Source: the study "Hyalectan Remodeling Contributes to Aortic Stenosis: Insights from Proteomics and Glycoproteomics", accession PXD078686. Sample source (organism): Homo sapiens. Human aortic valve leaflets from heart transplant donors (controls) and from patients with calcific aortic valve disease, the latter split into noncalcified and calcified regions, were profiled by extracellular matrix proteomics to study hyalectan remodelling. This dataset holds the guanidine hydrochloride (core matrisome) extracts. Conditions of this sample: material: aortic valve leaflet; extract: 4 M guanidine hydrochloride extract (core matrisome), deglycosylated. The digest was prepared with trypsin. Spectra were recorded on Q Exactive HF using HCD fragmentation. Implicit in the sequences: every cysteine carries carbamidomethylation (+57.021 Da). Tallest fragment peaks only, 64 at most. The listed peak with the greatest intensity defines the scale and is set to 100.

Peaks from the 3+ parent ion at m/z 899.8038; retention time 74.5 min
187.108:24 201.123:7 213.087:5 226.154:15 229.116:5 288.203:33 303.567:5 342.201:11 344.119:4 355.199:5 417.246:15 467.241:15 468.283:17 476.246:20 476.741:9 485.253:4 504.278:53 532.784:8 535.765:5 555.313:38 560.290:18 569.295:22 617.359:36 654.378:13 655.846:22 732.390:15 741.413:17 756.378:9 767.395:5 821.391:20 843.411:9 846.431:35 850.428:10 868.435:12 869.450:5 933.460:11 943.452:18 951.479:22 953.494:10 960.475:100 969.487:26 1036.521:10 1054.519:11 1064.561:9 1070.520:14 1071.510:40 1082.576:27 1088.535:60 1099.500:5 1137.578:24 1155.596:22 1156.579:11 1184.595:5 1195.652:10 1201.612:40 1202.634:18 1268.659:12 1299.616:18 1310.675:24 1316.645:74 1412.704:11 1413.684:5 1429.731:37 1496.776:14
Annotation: 288.203 y2 +LR | 417.246 y3 +E | 504.278 y4 +S | 617.359 y5 +I | 732.390 y6 +D | 846.431 y7 +N | 960.475 y8 +N | 1088.535 y9 +Q | 1201.612 y10 +L | 1316.645 y11 +D | 1429.731 y12 +L | 187.108 b2 +SV | 654.378 b6 | 741.413 b7 +S | 953.494 b9 +PD | 1155.596 b11 +TT | 1268.659 b12 +L | 1496.776 b14 +LD | 943.452 y8-NH3 | 1070.520 y9-H2O | 1071.510 y9-NH3 | 535.765 y9-H2O++ | 1184.595 y10-NH3 | 1299.616 y11-NH3 | 1412.704 y12-NH3 | 1036.521 b10-H2O | 1137.578 b11-H2O | 569.295 b11-H2O++ | 201.123 internal IS | 213.087 internal PD | 226.154 internal PK | 229.116 internal LD | 342.201 internal LLD | 344.119 internal NND | 355.199 internal PKE | 468.283 internal PKEI | 555.313 internal PKEIS
Match: SVPKEISPDTTLLDLQNNDISELR
Conf.: near certain, 99%
Could also be: none in contention
Modifications: none
Theoretical neutral mass: 2696.3869 Da
Mass error: +1.0 ppm
Intensity explained: 72%
Backbone bonds with an ion: 16 of 23
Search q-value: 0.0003
Protein: Biglycan (BGN, P21810)
Position in protein: 83-106
Residues the ladder does not order: S1-V2, P3-I6, P8-D9, L23-R24